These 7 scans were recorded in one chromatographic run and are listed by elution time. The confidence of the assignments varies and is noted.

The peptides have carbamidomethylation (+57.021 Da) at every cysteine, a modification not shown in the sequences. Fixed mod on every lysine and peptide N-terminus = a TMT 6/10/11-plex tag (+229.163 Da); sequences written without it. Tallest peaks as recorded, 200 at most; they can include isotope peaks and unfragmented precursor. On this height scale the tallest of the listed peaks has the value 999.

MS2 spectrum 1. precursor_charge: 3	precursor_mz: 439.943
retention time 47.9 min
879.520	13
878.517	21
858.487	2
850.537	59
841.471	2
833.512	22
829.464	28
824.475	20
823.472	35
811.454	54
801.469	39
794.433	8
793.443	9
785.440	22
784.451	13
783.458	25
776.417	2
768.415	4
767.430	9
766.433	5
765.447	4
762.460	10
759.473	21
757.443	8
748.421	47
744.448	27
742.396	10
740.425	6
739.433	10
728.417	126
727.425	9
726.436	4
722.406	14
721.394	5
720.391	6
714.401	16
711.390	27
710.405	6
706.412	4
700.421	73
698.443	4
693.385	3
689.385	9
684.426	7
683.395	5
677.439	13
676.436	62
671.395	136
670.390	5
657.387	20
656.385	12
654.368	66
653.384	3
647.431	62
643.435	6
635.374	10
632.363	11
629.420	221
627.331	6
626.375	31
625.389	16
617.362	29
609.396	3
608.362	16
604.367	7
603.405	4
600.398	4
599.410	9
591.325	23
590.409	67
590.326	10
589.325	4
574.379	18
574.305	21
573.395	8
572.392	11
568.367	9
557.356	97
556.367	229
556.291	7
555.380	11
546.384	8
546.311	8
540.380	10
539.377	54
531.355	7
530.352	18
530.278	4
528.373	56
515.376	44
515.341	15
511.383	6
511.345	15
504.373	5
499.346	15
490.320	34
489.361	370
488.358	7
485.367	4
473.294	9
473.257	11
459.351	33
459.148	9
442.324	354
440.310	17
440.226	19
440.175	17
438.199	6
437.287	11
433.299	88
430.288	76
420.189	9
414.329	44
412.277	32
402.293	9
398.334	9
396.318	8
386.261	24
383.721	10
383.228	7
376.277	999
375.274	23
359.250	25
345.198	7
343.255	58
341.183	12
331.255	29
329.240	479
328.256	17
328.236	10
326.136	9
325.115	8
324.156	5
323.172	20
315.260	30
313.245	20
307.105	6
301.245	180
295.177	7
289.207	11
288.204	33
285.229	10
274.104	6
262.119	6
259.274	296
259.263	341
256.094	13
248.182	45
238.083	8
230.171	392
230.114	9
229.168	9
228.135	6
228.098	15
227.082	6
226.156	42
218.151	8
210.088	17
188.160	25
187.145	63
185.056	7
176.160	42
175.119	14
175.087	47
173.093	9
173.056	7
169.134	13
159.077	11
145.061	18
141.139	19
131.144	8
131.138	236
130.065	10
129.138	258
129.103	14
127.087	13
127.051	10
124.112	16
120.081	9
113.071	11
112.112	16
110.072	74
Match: VLNN[+0.9840]GTLK (95%)
Ions assigned: tag reporter = 129.138, tag reporter = 131.138, tag reporter = 131.144, internal-N[+0.9840]G-CO = 145.061, internal-GT = 159.077, internal-N[+0.9840]G = 173.056, internal-LN = 228.135, intact tag = 230.171, internal-N[+0.9840]GT-H2O = 256.094, internal-N[+0.9840]GT = 274.104, a1 = 301.245, b1 = 329.240, y1-NH3 = 359.250, y1 = 376.277, a2 = 414.329, b2 = 442.324, y2 = 489.361, a3 = 528.373, b3 = 556.367, y3 = 590.409, y4-H2O = 629.420, y4 = 647.431, b4-H2O = 653.384, b4-NH3 = 654.368, b4 = 671.395, a5 = 700.421, b5-H2O = 710.405, b5-NH3 = 711.390, b5 = 728.417, y5-H2O = 744.448, y5 = 762.460, a6 = 801.469, b6-H2O = 811.454, b6 = 829.464, y6-H2O = 858.487

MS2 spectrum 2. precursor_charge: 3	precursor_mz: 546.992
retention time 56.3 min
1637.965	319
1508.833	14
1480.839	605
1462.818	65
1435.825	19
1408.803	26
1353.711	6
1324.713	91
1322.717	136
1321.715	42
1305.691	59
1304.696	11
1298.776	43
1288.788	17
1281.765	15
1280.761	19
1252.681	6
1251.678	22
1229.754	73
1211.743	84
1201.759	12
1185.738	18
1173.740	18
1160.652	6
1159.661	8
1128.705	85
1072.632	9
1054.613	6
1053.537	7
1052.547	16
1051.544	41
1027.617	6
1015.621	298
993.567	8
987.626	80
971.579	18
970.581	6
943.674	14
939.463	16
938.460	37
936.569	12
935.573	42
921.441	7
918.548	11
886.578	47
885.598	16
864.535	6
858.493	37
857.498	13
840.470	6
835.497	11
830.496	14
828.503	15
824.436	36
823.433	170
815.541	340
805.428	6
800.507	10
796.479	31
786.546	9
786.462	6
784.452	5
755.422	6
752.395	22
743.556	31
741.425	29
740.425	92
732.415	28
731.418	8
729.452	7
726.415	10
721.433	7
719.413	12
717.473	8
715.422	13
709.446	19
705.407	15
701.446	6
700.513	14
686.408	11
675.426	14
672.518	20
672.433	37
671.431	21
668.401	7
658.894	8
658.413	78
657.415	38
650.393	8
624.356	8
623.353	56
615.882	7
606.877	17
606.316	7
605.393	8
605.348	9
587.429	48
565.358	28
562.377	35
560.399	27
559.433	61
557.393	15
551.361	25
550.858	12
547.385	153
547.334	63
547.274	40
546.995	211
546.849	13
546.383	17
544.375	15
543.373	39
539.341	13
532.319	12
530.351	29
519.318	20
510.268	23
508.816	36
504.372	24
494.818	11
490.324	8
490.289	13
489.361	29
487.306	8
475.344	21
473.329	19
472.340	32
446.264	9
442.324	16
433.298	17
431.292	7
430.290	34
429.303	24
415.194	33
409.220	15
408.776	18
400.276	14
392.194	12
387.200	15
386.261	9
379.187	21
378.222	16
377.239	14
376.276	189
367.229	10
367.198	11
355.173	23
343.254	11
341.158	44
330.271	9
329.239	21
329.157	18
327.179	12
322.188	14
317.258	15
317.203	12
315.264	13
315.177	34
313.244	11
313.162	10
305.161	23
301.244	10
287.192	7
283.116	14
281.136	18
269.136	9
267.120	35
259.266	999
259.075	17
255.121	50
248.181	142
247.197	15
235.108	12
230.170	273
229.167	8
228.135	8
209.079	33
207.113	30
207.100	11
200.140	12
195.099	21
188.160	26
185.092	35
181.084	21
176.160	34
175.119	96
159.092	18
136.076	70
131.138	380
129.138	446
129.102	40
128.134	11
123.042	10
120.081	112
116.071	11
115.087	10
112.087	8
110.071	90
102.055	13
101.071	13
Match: KLDAELTSFR via the M+1 peak (99%)
Ions assigned: immonium E = 102.055, immonium R-NH3 = 112.087, immonium F = 120.081, tag reporter = 128.134, tag reporter = 129.138, tag reporter = 131.138, y1 = 175.119, intact tag = 230.170, y2-NH3 = 305.161, y2 = 322.188, y3-NH3 = 392.194, y3 = 409.220, y4 = 510.268, a1 = 559.433, b1 = 587.429, y5 = 623.353, y5 13C = 624.356, b8²⁺ = 658.894, a2 = 672.518, b2 = 700.513, y6 = 752.395, y7-H2O = 805.428, b3 = 815.541, y7 = 823.433, y7 13C = 824.436, b4 = 886.578, y8-NH3 = 921.441, y8 = 938.460, y8 13C = 939.463, a5 = 987.626, b5 = 1015.621, y9 = 1051.544, y9 13C = 1052.547, b6 = 1128.705, a7 = 1201.759, b7-H2O = 1211.743, b7 = 1229.754, b8-H2O = 1298.776, prec = 1637.965

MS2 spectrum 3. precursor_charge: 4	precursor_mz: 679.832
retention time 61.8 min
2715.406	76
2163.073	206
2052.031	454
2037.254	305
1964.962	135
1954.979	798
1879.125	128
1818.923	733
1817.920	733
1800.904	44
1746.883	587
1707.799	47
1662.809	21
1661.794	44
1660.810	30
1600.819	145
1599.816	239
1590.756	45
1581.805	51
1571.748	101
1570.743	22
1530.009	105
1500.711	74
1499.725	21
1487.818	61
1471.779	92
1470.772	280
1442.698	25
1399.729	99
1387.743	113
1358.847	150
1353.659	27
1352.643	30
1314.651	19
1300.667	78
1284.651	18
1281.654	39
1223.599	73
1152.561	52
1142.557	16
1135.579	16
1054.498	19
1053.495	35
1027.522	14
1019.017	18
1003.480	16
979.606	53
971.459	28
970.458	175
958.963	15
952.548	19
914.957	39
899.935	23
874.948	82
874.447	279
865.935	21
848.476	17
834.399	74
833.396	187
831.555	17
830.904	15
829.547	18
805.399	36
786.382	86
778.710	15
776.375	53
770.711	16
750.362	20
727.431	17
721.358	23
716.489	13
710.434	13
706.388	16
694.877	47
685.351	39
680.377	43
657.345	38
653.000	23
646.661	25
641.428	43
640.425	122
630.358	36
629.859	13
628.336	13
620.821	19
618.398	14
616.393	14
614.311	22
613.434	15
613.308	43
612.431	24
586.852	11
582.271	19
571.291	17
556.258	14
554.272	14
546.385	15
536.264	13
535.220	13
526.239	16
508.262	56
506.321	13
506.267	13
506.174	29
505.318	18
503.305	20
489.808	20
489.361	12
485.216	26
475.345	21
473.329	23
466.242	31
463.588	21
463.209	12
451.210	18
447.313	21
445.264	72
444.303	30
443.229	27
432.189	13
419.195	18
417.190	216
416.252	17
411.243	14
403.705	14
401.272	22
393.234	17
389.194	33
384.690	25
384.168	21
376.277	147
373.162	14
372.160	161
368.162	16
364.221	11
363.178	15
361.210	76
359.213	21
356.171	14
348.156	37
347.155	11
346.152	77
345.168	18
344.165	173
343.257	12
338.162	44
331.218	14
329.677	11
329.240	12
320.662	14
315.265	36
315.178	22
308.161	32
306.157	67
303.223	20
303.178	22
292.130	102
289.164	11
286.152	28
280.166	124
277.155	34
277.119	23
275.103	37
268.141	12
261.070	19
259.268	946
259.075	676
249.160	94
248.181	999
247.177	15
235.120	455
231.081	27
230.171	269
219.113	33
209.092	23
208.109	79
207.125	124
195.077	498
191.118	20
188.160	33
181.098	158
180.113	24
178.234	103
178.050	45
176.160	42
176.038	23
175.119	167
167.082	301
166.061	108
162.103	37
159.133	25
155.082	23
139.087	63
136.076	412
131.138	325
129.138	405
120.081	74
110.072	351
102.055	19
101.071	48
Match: Q[+0.9840]MIYQPHAFEAVTHGYFYQR (60%) or QMIYQ[+0.9840]PHAFEAVTHGYFYQR (10%)
The peaks do not settle the modification site.
Ions assigned, taking the likeliest candidate: immonium Q = 101.071, immonium E = 102.055, immonium H = 110.072, immonium F = 120.081, tag reporter = 129.138, tag reporter = 131.138, immonium Y = 136.076, y1 = 175.119, intact tag = 230.171, y2-NH3 = 286.152, y2 = 303.178, a1 = 331.218, b1 = 359.213, y3 = 466.242, y4 = 613.308, y4 13C = 614.311, y12-H2O²⁺ = 750.362, y5 = 776.375, y6 = 833.396, y6 13C = 834.399, y7 = 970.458, y7 13C = 971.459, y8-H2O = 1053.495, y8-H2O 13C = 1054.498, y9-H2O = 1152.561, y10-H2O = 1223.599, y11-H2O = 1352.643, y13-H2O = 1570.743, y14-H2O = 1707.799, b13 = 1746.883

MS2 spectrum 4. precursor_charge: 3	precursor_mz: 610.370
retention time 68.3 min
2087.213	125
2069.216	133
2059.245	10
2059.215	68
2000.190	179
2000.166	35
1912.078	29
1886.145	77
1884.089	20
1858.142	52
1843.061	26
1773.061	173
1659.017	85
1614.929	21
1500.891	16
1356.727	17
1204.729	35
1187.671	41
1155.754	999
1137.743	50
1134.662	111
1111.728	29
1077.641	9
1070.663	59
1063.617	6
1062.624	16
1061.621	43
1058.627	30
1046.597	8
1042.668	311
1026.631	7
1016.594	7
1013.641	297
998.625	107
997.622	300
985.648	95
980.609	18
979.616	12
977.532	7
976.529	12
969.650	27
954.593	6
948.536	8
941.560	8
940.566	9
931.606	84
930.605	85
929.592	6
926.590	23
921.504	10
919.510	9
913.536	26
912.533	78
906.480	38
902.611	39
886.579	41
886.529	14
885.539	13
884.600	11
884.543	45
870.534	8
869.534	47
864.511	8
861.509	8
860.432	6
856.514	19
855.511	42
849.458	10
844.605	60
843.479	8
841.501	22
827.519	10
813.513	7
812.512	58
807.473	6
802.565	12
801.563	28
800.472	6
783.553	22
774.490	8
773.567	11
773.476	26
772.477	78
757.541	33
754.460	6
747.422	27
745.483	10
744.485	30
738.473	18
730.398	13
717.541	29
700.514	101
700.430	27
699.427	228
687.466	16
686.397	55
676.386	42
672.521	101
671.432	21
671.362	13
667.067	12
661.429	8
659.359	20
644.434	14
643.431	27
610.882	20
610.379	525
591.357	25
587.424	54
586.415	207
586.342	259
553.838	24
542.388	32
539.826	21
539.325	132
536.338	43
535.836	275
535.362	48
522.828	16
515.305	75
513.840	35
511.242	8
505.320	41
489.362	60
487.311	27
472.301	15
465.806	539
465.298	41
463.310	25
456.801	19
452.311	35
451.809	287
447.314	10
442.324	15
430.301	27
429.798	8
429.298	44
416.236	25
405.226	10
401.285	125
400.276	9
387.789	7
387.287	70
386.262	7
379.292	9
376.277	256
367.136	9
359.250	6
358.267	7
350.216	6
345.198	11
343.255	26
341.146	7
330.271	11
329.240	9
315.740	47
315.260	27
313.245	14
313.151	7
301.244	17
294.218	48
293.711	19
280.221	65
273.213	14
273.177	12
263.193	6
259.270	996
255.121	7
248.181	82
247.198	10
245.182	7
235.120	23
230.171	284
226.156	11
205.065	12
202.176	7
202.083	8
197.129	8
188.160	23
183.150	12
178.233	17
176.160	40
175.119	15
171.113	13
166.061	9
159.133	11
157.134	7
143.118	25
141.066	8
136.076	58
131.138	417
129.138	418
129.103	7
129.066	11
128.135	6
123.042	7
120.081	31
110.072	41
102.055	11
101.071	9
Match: DAVAIIGANSTPLK via the M+1 peak (90%)
Ions assigned: tag reporter = 128.135, tag reporter = 129.138, tag reporter = 131.138, intact tag = 230.171, y2²⁺ = 245.182, y3²⁺ = 293.711, b1 = 345.198, y1-H2O = 358.267, y1-NH3 = 359.250, y1 = 376.277, b2 = 416.236, a3 = 487.311, y2 = 489.362, b3 = 515.305, b4 = 586.342, y3 = 586.415, y3 13C = 587.424, a5 = 671.432, y4 = 687.466, b5 = 699.427, b5 13C = 700.430, y5 = 774.490, b6 = 812.512, b6 13C = 813.513, b7 = 869.534, b7 13C = 870.534, b8 = 940.566, y8 = 1016.594

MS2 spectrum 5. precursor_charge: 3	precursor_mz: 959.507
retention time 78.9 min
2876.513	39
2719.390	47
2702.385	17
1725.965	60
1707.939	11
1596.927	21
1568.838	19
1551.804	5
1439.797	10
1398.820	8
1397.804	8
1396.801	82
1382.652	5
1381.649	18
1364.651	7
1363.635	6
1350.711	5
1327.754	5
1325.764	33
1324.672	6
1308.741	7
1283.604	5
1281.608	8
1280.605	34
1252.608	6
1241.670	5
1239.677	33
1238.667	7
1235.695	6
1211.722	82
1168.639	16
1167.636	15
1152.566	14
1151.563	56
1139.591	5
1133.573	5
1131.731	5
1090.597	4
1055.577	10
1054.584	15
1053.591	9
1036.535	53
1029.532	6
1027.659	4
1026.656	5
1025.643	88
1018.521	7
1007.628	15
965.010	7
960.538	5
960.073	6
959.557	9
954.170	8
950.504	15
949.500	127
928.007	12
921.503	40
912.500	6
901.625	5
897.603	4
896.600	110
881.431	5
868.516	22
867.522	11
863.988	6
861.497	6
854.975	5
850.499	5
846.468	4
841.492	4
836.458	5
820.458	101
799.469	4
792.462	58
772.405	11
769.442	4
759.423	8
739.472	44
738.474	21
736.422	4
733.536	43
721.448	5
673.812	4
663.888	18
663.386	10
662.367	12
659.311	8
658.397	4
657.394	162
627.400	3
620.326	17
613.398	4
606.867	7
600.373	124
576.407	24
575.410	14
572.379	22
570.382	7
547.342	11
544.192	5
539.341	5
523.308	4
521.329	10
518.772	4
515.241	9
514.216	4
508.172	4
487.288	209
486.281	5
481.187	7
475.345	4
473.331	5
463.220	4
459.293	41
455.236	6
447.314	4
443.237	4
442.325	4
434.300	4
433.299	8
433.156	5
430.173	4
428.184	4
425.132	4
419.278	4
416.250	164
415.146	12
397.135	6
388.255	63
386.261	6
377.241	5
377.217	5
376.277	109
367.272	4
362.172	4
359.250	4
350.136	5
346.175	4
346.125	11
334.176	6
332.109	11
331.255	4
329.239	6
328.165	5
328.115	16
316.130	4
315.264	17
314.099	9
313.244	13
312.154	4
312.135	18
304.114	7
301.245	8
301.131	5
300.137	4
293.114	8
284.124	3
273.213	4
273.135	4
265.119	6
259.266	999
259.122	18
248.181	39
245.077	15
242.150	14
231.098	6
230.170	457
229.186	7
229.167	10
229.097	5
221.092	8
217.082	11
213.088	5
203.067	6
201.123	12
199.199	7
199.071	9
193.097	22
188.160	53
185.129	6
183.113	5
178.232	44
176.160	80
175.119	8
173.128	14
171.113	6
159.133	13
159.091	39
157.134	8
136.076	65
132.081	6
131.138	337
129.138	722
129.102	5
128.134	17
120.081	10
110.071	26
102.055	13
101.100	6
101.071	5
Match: WALGYESN[+0.9840]ETVANWEYKK (99%)
Ions assigned: immonium E = 102.055, tag reporter = 128.134, tag reporter = 129.138, tag reporter = 131.138, immonium Y = 136.076, internal-AL-CO = 157.134, immonium W = 159.091, internal-LG = 171.113, internal-TV-CO = 173.128, internal-TV-H2O = 183.113, internal-AL = 185.129, internal-GY-CO = 193.097, internal-ES-H2O = 199.071, internal-TV = 201.123, internal-SN[+0.9840] = 203.067, internal-ET-H2O = 213.088, internal-ES = 217.082, internal-GY = 221.092, intact tag = 230.170, internal-ET = 231.098, internal-ALG = 242.150, internal-N[+0.9840]E = 245.077, internal-YE-CO = 265.119, internal-NW-CO = 273.135, internal-YE = 293.114, internal-NW = 301.131, internal-ESN[+0.9840]-H2O = 314.099, internal-WE = 316.130, internal-N[+0.9840]ET-H2O = 328.115, internal-ESN[+0.9840] = 332.109, internal-LGY = 334.176, internal-N[+0.9840]ET = 346.125, internal-GYE = 350.136, y1-NH3 = 359.250, y2²⁺ = 367.272, y1 = 376.277, a1 = 388.255, b1 = 416.250, internal-NWE = 430.173, internal-SN[+0.9840]ET = 433.156, a2 = 459.293, internal-LGYE = 463.220, b2 = 487.288, internal-YK = 521.329, a3 = 572.379, b3 = 600.373, b4 = 657.394, b4 13C = 658.397, y6²⁺ = 663.386, y2 = 733.536, a5 = 792.462, b5 = 820.458, internal-WEYK = 836.458, y10-NH3²⁺ = 854.975, y3 = 896.600, y3 13C = 897.603, a6 = 921.503, b6 = 949.500, b6 13C = 950.504, y4-H2O = 1007.628, b7-H2O = 1018.521, y4 = 1025.643, y4 13C = 1026.656, y4 13C2 = 1027.659, b7 = 1036.535, b8 = 1151.563, b8 13C = 1152.566, y5 = 1211.722, a9 = 1252.608, b9 = 1280.605, b9 13C = 1281.608, y6-NH3 = 1308.741, y6 = 1325.764, b10-H2O = 1363.635, b10 = 1381.649, b10 13C = 1382.652, y7 = 1396.801, y7 13C = 1397.804, y7 13C2 = 1398.820, y9 = 1596.927, y10-H2O = 1707.939, y10 = 1725.965, prec = 2876.513

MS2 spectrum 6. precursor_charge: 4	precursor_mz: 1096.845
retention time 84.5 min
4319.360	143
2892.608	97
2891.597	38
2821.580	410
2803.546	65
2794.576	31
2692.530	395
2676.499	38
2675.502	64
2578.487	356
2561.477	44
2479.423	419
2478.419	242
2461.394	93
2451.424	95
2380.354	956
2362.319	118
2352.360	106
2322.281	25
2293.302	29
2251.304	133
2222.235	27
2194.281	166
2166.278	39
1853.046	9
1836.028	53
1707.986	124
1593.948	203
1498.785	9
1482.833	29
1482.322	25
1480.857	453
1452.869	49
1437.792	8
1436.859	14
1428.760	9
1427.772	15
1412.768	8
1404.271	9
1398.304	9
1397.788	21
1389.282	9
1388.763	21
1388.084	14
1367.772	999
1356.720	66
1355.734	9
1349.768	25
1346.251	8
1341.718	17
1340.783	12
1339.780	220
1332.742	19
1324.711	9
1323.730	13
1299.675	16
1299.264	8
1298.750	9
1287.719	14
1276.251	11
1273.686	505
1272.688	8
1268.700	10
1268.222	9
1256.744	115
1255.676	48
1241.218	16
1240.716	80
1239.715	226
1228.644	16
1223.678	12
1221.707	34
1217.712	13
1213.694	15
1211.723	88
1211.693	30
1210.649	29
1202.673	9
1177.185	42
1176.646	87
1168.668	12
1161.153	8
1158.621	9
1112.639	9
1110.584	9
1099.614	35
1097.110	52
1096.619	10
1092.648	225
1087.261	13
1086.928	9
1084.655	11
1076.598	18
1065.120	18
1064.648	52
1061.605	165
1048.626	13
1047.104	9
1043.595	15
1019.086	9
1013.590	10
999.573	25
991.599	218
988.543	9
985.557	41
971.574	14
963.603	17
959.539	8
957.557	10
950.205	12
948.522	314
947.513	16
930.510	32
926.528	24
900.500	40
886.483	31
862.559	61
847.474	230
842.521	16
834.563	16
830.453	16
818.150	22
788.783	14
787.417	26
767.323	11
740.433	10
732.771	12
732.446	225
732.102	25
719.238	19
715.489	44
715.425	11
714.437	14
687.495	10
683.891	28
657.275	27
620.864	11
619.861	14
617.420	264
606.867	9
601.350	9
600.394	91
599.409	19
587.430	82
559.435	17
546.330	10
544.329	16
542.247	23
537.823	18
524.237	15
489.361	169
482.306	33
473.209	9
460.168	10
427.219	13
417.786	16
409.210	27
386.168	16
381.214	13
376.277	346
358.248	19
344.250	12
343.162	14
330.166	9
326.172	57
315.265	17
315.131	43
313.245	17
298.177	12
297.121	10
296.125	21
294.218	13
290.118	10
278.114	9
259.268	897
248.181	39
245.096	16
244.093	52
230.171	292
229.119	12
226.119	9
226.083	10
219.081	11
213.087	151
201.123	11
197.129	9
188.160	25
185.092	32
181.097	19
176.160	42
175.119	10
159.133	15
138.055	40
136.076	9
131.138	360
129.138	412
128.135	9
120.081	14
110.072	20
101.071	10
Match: KQFETFQILNEKGEVVNEAAM[+15.9949]PDLTDDQLK via the M+1 peak (99%)
Ions assigned: immonium Q = 101.071, immonium F = 120.081, tag reporter = 128.135, tag reporter = 129.138, tag reporter = 131.138, internal-PD-CO = 185.092, internal-EV-CO = 201.123, internal-PD = 213.087, internal-AM[+15.9949] = 219.081, internal-NE-H2O = 226.083, internal-EV = 229.119, intact tag = 230.171, internal-NE = 244.093, internal-M[+15.9949]P = 245.096, internal-AAM[+15.9949] = 290.118, b1²⁺ = 294.218, internal-NEA-H2O = 297.121, internal-NEA = 315.131, internal-PDL = 326.172, internal-DLT = 330.166, internal-VNE = 343.162, b2²⁺ = 358.248, y1 = 376.277, internal-NEAA = 386.168, internal-PDLT = 427.219, internal-TDDQ = 460.168, internal-M[+15.9949]PDL = 473.209, y2 = 489.361, b5-H2O²⁺ = 537.823, internal-PDLTD = 542.247, internal-EKG = 544.329, a1 = 559.435, b1 = 587.430, y3-H2O = 599.409, y3-NH3 = 600.394, internal-NEK = 601.350, y3 = 617.420, internal-PDLTDD = 657.275, a2 = 687.495, y4-H2O = 714.437, y4-NH3 = 715.425, b2 = 715.489, b12³⁺ = 732.102, y4 = 732.446, y5-NH3 = 830.453, a3 = 834.563, y5 = 847.474, b3 = 862.559, y6-H2O = 930.510, y6 = 948.522, a4 = 963.603, b4 = 991.599, y7-H2O = 1043.595, y7 = 1061.605, a5 = 1064.648, b5 = 1092.648, y8-H2O = 1158.621, a6 = 1211.723, b6-H2O = 1221.707, b6 = 1239.715, b6 13C = 1240.716, y9-H2O = 1255.676, y9 = 1273.686, a7 = 1339.780, a7 13C = 1340.783, b7-H2O = 1349.768, y10-CH4SO = 1356.720, b7 = 1367.772, b19-H2O²⁺ = 1437.792, a8 = 1452.869, b8 = 1480.857, b20²⁺ = 1482.322, b20²⁺ 13C = 1482.833, b9 = 1593.948, b10 = 1707.986, b12 = 2194.281, b13 = 2251.304, a14 = 2352.360, b14 = 2380.354, a15 = 2451.424, b15-H2O = 2461.394, b15 = 2479.423, b16-NH3 = 2561.477, b16 = 2578.487, b17-NH3 = 2675.502, b17-NH3 13C = 2676.499, b17 = 2692.530, b18-H2O = 2803.546, b18 = 2821.580, b19 = 2892.608

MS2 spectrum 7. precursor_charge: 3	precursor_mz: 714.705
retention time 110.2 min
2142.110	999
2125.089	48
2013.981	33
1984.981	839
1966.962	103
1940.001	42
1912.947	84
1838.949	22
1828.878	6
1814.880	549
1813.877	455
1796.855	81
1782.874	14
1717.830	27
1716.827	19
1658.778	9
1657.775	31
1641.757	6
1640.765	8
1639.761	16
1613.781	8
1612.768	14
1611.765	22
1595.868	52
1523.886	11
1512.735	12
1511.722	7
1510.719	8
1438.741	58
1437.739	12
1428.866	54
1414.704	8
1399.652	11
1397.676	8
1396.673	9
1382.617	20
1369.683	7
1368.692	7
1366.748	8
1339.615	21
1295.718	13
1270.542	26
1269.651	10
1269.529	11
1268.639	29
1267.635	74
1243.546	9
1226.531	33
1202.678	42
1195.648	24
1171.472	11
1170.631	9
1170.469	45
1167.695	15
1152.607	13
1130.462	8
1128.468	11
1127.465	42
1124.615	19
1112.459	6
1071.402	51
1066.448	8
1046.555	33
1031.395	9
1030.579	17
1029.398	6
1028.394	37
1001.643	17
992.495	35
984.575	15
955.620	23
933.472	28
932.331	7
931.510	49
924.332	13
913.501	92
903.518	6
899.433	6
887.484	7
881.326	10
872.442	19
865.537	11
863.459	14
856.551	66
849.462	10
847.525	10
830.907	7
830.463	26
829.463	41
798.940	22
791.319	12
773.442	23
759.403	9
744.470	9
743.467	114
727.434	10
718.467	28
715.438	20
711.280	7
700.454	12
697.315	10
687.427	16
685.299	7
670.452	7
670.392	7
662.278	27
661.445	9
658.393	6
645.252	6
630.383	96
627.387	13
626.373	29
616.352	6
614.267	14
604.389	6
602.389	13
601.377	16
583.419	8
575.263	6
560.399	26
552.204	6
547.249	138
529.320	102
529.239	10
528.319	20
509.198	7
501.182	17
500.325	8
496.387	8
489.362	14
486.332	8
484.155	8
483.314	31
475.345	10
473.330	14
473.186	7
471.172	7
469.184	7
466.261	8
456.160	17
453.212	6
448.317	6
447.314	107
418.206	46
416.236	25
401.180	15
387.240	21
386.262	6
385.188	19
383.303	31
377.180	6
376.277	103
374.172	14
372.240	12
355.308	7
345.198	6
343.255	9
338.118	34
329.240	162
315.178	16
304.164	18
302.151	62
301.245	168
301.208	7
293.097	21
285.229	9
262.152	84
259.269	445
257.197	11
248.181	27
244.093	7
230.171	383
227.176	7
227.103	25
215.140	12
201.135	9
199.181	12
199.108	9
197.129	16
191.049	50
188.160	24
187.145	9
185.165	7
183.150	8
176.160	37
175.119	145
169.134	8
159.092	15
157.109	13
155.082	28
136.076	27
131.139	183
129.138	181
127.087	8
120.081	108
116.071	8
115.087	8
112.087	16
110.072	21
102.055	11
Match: VPGFLLVVFQEDENER + a sodium ion in place of a proton (+21.982 Da) (site open) (90%)
Ions assigned: immonium E = 102.055, immonium R-NH3 = 112.087, immonium F = 120.081, tag reporter = 129.138, tag reporter = 131.139, y1-H2O = 157.109, y1 = 175.119, intact tag = 230.171, a1 = 301.245, internal-PGF = 302.151, y2 = 304.164, b1 = 329.240, y3-NH3 = 401.180, y3 = 418.206, b3 = 483.314, internal-PGFLL = 528.319, y4-H2O = 529.239, y4 = 547.249, a4 = 602.389, internal-PGFLLV = 627.387, b4 = 630.383, y5-NH3 = 645.252, y5 = 662.278, b5 = 743.467, b5 13C = 744.470, b6 = 856.551, y7-NH3 = 924.332, b7 = 955.620, y8-NH3 = 1071.402, y9-NH3 = 1170.469, y9-NH3 13C = 1171.472, y10-NH3 = 1269.529, y11-NH3 = 1382.617, y11 = 1399.652, y12 = 1512.735, b12 = 1595.868, y14 = 1716.827, y14 13C = 1717.830, y15-NH3 = 1796.855, y15 = 1813.877, y15 13C = 1814.880, b14 = 1838.949, prec = 2142.110

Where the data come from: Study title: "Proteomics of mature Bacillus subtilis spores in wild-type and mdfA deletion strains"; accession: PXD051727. Sample from Bacillus subtilis PY79. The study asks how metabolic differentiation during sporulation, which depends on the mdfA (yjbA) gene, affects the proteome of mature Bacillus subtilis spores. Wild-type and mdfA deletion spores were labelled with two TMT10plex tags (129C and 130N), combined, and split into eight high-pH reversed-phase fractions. Sample details: strain: PY79; material: mature spores; extract: high pH reversed-phase peptide fraction; fraction: 5. Proteins were digested with trypsin. Instrument: Orbitrap Fusion.